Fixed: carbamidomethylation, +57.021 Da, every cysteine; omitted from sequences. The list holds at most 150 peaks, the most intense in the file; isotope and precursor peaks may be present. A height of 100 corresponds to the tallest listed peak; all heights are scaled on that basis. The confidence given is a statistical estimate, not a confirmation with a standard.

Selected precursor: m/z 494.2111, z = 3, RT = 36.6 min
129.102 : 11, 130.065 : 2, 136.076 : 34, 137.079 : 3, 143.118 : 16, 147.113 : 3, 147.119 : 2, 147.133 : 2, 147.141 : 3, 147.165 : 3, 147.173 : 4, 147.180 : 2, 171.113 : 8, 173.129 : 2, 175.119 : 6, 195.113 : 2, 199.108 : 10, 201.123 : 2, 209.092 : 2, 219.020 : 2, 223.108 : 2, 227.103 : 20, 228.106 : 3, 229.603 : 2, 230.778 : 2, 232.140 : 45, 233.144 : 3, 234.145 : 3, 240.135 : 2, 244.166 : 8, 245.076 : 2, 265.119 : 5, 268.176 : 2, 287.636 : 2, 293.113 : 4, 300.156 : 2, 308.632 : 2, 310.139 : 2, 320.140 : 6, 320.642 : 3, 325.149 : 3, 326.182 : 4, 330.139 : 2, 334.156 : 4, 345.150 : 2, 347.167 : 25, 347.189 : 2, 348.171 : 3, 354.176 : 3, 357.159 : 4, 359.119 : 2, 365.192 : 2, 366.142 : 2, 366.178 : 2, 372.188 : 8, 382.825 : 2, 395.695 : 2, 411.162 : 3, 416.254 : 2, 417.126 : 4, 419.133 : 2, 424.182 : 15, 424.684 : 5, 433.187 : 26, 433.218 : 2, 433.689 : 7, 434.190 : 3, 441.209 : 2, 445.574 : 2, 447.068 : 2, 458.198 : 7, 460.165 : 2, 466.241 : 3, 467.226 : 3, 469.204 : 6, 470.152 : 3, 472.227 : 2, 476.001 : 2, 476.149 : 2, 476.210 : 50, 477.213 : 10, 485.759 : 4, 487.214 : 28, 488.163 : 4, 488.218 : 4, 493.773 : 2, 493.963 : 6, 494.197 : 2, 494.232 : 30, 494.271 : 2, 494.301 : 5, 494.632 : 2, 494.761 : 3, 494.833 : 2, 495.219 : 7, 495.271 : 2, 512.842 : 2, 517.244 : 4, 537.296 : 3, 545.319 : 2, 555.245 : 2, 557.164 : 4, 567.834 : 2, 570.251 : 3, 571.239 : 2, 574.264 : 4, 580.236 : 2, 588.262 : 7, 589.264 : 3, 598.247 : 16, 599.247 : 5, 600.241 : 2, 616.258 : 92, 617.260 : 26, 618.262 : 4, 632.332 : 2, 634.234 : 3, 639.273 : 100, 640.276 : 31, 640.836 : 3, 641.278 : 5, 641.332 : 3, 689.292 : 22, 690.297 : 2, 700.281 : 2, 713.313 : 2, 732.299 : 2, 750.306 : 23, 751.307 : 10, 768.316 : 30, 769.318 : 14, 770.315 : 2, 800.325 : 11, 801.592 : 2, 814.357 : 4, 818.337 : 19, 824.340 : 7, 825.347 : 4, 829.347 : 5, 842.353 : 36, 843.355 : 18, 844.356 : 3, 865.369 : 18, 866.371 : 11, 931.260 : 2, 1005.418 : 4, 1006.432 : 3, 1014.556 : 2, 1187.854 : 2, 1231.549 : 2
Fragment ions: 175.12: y1 +R, 232.14: y2 +G, 347.17: y3 +D, 476.21: y4 +E, 639.27: y5 +Y, 320.14: y5++, 768.32: y6 +E, 865.37: y7 +P, 433.19: y7++, 372.19: b4, 487.21: b5 +D, 616.26: b6 +E, 308.63: b6++, 713.31: b7 +P, 357.16: b7++, 842.35: b8 +E, 1005.42: b9 +Y, 330.14: y3-NH3, 458.20: y4-H2O, 229.60: y4-H2O++, 750.31: y6-H2O, 424.18: y7-H2O++, 240.14: b3-NH3, 354.18: b4-H2O, 469.20: b5-H2O, 598.25: b6-H2O, 824.34: b8-H2O, 588.26: a6, 814.36: a8, 199.11: int. EP-CO, 209.09: int. EP-H2O, 227.10: int. EP, 245.08: int. DE, 265.12: int. EY-CO, 293.11: int. EY, 359.12: int. AGDD, 417.13: int. GDDE, 634.23: int. PEYED, 136.08: Y immonium, 137.08: Y immonium iso1, 228.11: int. EP iso1, 233.14: y2 iso1, 320.64: y5++ iso1, 348.17: y3 iso1, 424.68: y7-H2O++ iso1, 433.69: y7++ iso1, 434.19: y7++ iso2, 477.21: y4 iso1, 488.22: b5 iso1, 589.26: a6 iso1, 599.25: b6-H2O iso1, 617.26: b6 iso1, 618.26: b6 iso2, 640.28: y5 iso1, 641.28: y5 iso2, 751.31: y6-H2O iso1, 769.32: y6 iso1, 770.32: y6 iso2, 825.35: b8-H2O iso1, 843.36: b8 iso1, 844.36: b8 iso2, 866.37: y7 iso1
Proposed peptide: KAGDDEPEYEDGR
Estimated confidence: 99%
Other candidates: none
Elemental formula: C60H89N17O27; Theoretical neutral mass: 1479.6114 Da; Intensity explained: 72%; Cleavages seen: 9 of 12; Neutral mass: 1479.611 Da; Cleavage: one end was not made by the enzyme

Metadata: Species of origin: Homo sapiens. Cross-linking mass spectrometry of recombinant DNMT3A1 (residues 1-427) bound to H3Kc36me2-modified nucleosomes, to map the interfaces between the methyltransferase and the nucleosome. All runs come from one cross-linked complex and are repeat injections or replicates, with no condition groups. Conditions of this sample: material: recombinant DNMT3A1 (1-427) in complex with H3Kc36me2 nucleosomes; treatment: EDC/sulfo-NHS cross-linking; extract: gel bands above DNMT3A1 1-427, tryptic digest. Digestion protease: trypsin. Mass spectrometer: Orbitrap Fusion Lumos.